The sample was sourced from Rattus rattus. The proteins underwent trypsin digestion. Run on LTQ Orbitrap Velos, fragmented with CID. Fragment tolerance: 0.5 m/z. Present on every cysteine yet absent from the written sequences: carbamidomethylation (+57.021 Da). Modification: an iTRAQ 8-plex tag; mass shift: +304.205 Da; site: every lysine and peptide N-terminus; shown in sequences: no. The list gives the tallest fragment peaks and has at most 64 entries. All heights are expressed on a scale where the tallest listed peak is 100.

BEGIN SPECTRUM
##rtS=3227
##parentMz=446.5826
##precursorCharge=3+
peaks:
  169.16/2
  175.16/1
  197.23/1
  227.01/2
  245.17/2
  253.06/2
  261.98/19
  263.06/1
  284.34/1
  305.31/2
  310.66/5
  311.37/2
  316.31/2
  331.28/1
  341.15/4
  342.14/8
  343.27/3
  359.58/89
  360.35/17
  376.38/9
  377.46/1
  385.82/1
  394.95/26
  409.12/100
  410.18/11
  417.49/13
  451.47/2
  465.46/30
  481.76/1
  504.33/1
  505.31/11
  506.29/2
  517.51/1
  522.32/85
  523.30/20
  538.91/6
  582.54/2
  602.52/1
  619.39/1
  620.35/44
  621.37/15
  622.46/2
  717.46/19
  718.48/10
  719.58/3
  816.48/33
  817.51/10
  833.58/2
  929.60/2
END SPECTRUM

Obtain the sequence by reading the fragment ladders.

From precursor m/z 446.5826 and charge 3+, the neutral mass comes to 1336.726 Da.

b ladder from the N-terminus, baseline proton = 1.007:
b1 376.38: +375.37 = A with the terminal +304.21
b2 505.31: +128.93 = E
b3 620.35: +115.04 = D
b4 717.46: +97.11 = P
b5 816.48: +99.02 = V
b6 929.60: +113.12 = L/I
How far from the last b ion to MH+ minus water? 390.12 = a stretch of undetermined residues

That gives AEDPVL[gap 390.12]; these steps do not settle the rest. Mass does not tell L from I, so L stands for either.

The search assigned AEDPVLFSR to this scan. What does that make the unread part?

390.12: FSR, 390.202 by calculation
Peptide mass: 1336.729 Da (calculated).

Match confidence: 0.99
Fragment ions:
mz,ion
245.17,y2-17
261.98,y4^2
359.58,b4^2 or y6^2
376.38,b1
377.46,b1 iso1
409.12,y3 or b5^2
417.49,y7^2
465.46,b6^2
505.31,b2
506.29,b2 iso1
522.32,y4
523.30,y4 iso1
538.91,b7^2
582.54,b8^2
620.35,b3
717.46,b4
816.48,b5
817.51,b5 iso1
929.60,b6